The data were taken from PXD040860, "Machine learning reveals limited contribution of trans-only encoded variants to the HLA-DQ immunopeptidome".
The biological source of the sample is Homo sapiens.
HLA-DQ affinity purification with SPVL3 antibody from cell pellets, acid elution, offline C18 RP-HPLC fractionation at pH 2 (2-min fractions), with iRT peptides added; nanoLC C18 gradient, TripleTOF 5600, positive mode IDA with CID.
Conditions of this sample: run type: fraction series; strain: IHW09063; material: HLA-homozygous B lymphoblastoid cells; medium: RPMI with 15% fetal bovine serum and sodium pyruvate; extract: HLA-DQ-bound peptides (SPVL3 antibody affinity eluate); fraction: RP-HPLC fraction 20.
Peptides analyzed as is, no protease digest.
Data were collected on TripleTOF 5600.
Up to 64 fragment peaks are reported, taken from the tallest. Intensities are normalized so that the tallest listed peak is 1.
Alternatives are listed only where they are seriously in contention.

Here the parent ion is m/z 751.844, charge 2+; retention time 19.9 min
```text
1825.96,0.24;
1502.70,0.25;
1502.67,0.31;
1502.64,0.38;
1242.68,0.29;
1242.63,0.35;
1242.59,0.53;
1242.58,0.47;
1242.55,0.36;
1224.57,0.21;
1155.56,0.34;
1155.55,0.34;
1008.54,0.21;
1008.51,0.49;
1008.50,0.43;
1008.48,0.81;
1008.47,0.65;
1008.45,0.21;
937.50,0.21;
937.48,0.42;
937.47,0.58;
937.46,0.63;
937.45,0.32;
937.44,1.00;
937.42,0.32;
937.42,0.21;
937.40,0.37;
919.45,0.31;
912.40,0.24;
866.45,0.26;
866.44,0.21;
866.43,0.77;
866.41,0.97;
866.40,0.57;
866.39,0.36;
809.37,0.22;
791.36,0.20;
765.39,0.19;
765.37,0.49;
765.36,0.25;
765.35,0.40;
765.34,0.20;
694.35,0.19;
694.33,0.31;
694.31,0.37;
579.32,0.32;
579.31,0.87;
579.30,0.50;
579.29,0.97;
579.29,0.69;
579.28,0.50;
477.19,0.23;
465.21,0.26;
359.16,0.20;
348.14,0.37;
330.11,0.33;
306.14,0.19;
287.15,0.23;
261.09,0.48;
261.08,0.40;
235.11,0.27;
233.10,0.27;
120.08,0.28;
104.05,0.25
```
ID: MESFAATADFREQ
Confidence in the match: confident
Other contenders: -
Modifications: none; Monoisotopic mass: 1501.6507 Da; Cleavages seen: 8 of 12; Source protein: Ras-related protein Ral-A (RALA, P11233); Protein's organism: Homo sapiens; Order not shown by the fragments: M1-E2, F10-Q13
Annotation:
```text
1825.96,0.24 (n/a);
1502.70,0.25 (n/a);
1502.67,0.31 (precursor);
1502.64,0.38 (n/a);
1242.68,0.29 (n/a);
1242.63,0.35 (n/a);
1242.59,0.53 (n/a);
1242.58,0.47 (y11);
1242.55,0.36 (n/a);
1224.57,0.21 (y11-H2O);
1155.56,0.34 (n/a);
1155.55,0.34 (y10);
1008.54,0.21 (n/a);
1008.51,0.49 (n/a);
1008.50,0.43 (n/a);
1008.48,0.81 (y9);
1008.47,0.65 (n/a);
1008.45,0.21 (n/a);
937.50,0.21 (n/a);
937.48,0.42 (n/a);
937.47,0.58 (n/a);
937.46,0.63 (n/a);
937.45,0.32 (n/a);
937.44,1.00 (y8);
937.42,0.32 (n/a);
937.42,0.21 (n/a);
937.40,0.37 (n/a);
919.45,0.31 (y8-H2O);
912.40,0.24 (n/a);
866.45,0.26 (n/a);
866.44,0.21 (n/a);
866.43,0.77 (n/a);
866.41,0.97 (n/a);
866.40,0.57 (y7);
866.39,0.36 (n/a);
809.37,0.22 (b8);
791.36,0.20 (n/a);
765.39,0.19 (n/a);
765.37,0.49 (n/a);
765.36,0.25 (n/a);
765.35,0.40 (y6);
765.34,0.20 (n/a);
694.35,0.19 (n/a);
694.33,0.31 (n/a);
694.31,0.37 (y5);
579.32,0.32 (n/a);
579.31,0.87 (n/a);
579.30,0.50 (n/a);
579.29,0.97 (n/a);
579.29,0.69 (y4);
579.28,0.50 (n/a);
477.19,0.23 (b4-H2O);
465.21,0.26 (n/a);
359.16,0.20 (internal-ATAD);
348.14,0.37 (n/a);
330.11,0.33 (b3-H2O);
306.14,0.19 (internal-SFA);
287.15,0.23 (n/a);
261.09,0.48 (b2);
261.08,0.40 (n/a);
235.11,0.27 (n/a);
233.10,0.27 (a2);
120.08,0.28 (immonium F);
104.05,0.25 (immonium M)
```